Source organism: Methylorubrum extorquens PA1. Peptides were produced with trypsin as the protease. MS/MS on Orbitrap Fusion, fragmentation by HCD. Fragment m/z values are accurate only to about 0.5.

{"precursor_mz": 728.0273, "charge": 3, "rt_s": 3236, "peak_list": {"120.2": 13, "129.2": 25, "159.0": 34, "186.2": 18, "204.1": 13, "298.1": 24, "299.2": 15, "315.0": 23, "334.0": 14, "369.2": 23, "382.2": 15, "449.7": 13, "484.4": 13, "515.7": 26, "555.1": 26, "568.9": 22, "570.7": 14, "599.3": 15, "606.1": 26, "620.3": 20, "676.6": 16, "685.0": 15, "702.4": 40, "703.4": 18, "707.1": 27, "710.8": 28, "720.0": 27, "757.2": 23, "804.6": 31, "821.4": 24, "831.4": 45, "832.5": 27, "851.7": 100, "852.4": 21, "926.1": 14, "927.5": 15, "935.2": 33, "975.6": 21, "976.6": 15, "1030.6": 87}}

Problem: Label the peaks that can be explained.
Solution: 369.2 is y(3) | 484.4 is y(4) | 555.1 is y(5) | 702.4 is y(6) | 831.4 is y(7) | 757.2 is y(13)++ | 821.4 is y(14)++ | 315.0 is b(2) | 620.3 is b(10)++ | 676.6 is b(11)++ | 298.1 is b(2)-NH3 | 120.2 is immonium F | 159.0 is immonium W | 703.4 is y(6) M+1 | 832.5 is y(7) M+1

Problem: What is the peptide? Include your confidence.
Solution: WQNIKPQVDEIEFADGHR (prob. 99%)

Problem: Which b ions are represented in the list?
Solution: b2, b10 and b11.

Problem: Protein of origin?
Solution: Adenosylhomocysteinase (ahcY, A9VYP7), residues 354 to 371.

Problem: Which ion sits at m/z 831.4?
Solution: m/z 831.4 is identified as y(7), representing the last 7 residues (EFADGHR), charge 1+.